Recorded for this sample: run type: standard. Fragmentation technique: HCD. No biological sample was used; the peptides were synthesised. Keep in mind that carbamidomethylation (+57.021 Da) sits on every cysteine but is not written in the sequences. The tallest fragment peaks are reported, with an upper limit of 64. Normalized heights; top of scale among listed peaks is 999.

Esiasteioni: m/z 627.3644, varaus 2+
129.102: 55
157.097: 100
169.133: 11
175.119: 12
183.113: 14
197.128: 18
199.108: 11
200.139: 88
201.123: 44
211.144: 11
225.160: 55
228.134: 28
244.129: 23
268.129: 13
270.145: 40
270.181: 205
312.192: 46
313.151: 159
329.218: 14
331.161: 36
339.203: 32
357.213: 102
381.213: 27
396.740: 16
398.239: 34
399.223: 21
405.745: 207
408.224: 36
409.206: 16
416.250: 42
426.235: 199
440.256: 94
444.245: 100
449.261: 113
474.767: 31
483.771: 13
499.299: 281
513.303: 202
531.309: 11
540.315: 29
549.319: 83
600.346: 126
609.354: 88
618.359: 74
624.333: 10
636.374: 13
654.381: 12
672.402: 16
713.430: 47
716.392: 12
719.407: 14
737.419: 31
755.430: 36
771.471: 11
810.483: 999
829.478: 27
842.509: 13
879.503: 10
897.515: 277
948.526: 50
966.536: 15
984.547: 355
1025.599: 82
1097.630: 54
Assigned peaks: 129.102 is a2+, 157.097 is b2+, 175.119 is y1+, 183.113 is int(LS-H2O), 199.108 is int(TP), 200.139 is int(LN-CO), 201.123 is int(LS), 211.144 is int(PL), 228.134 is int(LN), 270.181 is b3+, 312.192 is int(PLT), 329.218 is a4+, 339.203 is b4-H2O+, 357.213 is b4+, 396.740 is y7-H2O++, 399.223 is int(SPLT), 405.745 is y7++, 416.250 is a5+, 426.235 is b5-H2O+, 440.256 is y8-H2O++, 444.245 is b5+, 449.261 is y8++, 483.771 is y9-H2O++, 499.299 is y4+, 540.315 is y10-H2O++, 549.319 is y10++, 600.346 is y5+, 618.359 is precursor-H2O++, 636.374 is b7-H2O+, 654.381 is b7+, 713.430 is y6+, 737.419 is b8-H2O+, 755.430 is b8+, 810.483 is y7+, 879.503 is y8-H2O+, 897.515 is y8+, 966.536 is y9-H2O+, 984.547 is y9+, 1097.630 is y10+
Possible sequences:
#1 GVLSSPLTPLNR [secure]
Elemental formula: C55H96N16O17 | Error: +0.2 ppm | Matched intensity: 79% | Backbone bonds with an ion: 8 of 11 | Stretches of unproven order: G1-V2, P9-N11